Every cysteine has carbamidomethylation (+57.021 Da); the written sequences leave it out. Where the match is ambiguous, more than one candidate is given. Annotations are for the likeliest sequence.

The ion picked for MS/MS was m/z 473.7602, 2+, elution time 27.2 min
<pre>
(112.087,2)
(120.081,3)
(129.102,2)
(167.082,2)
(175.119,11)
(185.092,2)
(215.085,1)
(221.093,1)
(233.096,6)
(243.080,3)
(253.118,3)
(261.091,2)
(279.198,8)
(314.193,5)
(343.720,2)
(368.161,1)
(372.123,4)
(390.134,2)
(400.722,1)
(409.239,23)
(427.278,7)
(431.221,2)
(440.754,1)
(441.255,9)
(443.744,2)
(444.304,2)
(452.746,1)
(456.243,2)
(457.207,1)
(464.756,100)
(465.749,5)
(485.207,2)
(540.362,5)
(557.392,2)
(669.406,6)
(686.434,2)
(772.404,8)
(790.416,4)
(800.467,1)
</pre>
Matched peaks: y1 = 175.119, y3 = 444.304, y4 = 557.392, y4++ = 279.198, y5 = 686.434, y5++ = 343.720, y6++ = 409.239, b2 = 261.091, b3 = 390.134, b6 = 772.404, y2-NH3 = 314.193, y3-NH3 = 427.278, y4-NH3 = 540.362, y5-NH3 = 669.406, y6-NH3++ = 400.722, b2-H2O = 243.080, b3-H2O = 372.123, b4-H2O = 485.207, a2 = 233.096, p-H2O++ = 464.756, Imm-R-NH3 = 112.087
Matches:
1) EMELLRR (0.98)
Molecular formula: C39H71N13O12S
Precursor mass error: -0.8 ppm
Intensity explained: 83%
Bonds covered: 5 of 6
Stretches of unproven order: L5-R6

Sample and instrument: Fragment ions were generated by HCD. Origin: chemical peptide synthesis.